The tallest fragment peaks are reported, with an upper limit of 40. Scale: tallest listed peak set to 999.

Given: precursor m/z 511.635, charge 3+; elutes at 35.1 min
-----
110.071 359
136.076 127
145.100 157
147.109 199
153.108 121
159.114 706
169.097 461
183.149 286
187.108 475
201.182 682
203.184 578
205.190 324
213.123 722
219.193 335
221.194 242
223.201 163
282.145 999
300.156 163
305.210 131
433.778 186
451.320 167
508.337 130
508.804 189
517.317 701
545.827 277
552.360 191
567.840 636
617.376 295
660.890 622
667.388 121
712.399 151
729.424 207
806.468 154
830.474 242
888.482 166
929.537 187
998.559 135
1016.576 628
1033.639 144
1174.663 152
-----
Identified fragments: y1 (451.320), y2 (552.360), y3 (667.388), y6 (1033.639), y6^2 (517.317), y7^2 (567.840), y8^2 (617.376), y9^2 (660.890), b2 (213.123), b3 (300.156), y4-NH3 (806.468), y6-NH3^2 (508.804), b3-H2O (282.145), whole tag (305.210)
Call: [Acetyl]-AVSVTPIRDTK[iTRAQ8plex]
Match probability: 99%
Intensity explained: 41%
Bond coverage: 7 of 10
Observed mass: 1531.883 Da

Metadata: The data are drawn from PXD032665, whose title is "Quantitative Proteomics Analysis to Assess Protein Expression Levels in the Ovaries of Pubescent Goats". The sample under study is from Capra hircus. Experimental condition: strain: Anhui white goat; material: ovary; itraq mix: prepubertal and pubertal ovaries. Enzyme used for proteolysis: trypsin. Instrument used: Q Exactive HF.